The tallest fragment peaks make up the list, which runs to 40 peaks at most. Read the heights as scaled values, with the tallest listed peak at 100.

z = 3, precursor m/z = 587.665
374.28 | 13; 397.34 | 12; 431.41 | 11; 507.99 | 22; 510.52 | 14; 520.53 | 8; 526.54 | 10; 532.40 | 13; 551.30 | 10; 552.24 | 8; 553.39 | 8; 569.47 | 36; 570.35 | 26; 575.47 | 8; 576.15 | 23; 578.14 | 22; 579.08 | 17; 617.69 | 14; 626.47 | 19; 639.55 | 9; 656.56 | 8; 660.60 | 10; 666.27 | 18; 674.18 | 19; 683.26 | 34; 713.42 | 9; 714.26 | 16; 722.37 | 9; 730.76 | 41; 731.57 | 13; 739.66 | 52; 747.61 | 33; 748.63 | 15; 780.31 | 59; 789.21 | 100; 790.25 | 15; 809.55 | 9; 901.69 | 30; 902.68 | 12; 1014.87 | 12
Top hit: ALVILEDFLSQTLGNK [confident]
Modifications: none
Chemical formula: C80H133N19O25
Share of listed intensity explained: 59%
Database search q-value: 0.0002
Order not fixed by the main ion series: A1-L2, D7-F8, L13-K16
Fragment ions:
374.28 | 13 <unassigned>; 397.34 | 12 <b4>; 431.41 | 11 <y4>; 507.99 | 22 <b9++>; 510.52 | 14 <b5>; 520.53 | 8 <unassigned>; 526.54 | 10 <unassigned>; 532.40 | 13 <y5>; 551.30 | 10 <b10++>; 552.24 | 8 <unassigned>; 553.39 | 8 <unassigned>; 569.47 | 36 <unassigned>; 570.35 | 26 <unassigned>; 575.47 | 8 <unassigned>; 576.15 | 23 <unassigned>; 578.14 | 22 <unassigned>; 579.08 | 17 <unassigned>; 617.69 | 14 <unassigned>; 626.47 | 19 <y11++>; 639.55 | 9 <b6>; 656.56 | 8 <unassigned>; 660.60 | 10 <y6>; 666.27 | 18 <b12++>; 674.18 | 19 <unassigned>; 683.26 | 34 <y12++>; 713.42 | 9 <unassigned>; 714.26 | 16 <unassigned>; 722.37 | 9 <unassigned>; 730.76 | 41 <unassigned>; 731.57 | 13 <unassigned>; 739.66 | 52 <y13++>; 747.61 | 33 <y7>; 748.63 | 15 <y7 isotope>; 780.31 | 59 <y14-H2O++>; 789.21 | 100 <y14++>; 790.25 | 15 <unassigned>; 809.55 | 9 <unassigned>; 901.69 | 30 <b8>; 902.68 | 12 <b8 isotope>; 1014.87 | 12 <b9>

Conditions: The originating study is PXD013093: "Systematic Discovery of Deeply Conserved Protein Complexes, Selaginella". Taxon: Selaginella moellendorffii. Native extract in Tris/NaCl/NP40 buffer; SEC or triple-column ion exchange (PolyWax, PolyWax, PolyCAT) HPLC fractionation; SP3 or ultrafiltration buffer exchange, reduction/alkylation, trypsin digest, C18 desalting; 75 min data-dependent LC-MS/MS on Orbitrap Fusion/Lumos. Sample details: run type: fraction series; material: green tissue; extract: native protein extract, size exclusion chromatography; fraction: SEC fraction 06. The enzyme used for digestion was trypsin. Acquisition instrument: Orbitrap Fusion Lumos. Low-resolution MS/MS; allow 0.5 m/z on fragment masses.